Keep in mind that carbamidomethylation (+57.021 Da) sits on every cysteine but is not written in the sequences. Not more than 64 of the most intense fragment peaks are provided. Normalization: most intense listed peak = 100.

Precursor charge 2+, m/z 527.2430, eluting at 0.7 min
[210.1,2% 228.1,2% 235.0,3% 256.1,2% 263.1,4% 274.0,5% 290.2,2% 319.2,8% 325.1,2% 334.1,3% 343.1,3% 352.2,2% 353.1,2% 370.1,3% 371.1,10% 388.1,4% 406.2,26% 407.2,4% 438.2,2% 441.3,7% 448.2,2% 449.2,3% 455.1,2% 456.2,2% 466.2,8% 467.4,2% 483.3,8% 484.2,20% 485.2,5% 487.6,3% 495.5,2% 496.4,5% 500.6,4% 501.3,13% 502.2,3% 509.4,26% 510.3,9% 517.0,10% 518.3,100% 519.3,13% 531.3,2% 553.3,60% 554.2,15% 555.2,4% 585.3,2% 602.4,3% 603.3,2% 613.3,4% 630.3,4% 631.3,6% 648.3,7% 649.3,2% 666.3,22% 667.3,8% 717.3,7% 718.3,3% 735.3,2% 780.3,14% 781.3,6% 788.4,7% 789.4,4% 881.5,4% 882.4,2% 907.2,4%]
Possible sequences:
1. N[Deamidated]GTNLFSGDK - probable
Chemical formula: C44H68N12O18
Theoretical neutral mass: 1052.4775 Da
Precursor mass error: -5.7 ppm
Bond coverage: 6 of 9
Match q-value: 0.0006
Neutral mass: 1052.471 Da
What each peak is: 256.1: b3-H2O, 274.0: b3, 319.2: y3, 370.1: b4-H2O, 371.1: b4-NH3, 406.2: y4, 407.2: y4 13C, 483.3: b5-H2O, 484.2: b5-NH3, 485.2: b5-NH3 13C, 501.3: b5, 502.2: b5 13C, 518.3: p-H2O 2+, 553.3: y5, 554.2: y5 13C, 630.3: b6-H2O, 631.3: b6-NH3, 666.3: y6, 667.3: y6 13C, 717.3: b7-H2O, 735.3: b7, 780.3: y7, 781.3: y7 13C, 881.5: y8, 882.4: y8 13C

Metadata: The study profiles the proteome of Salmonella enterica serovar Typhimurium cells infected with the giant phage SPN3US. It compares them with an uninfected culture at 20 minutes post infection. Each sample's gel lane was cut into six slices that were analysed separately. The proteins underwent trypsin digestion. The instrument was LTQ Orbitrap Velos. MS2 resolution: low (0.5 m/z tolerance).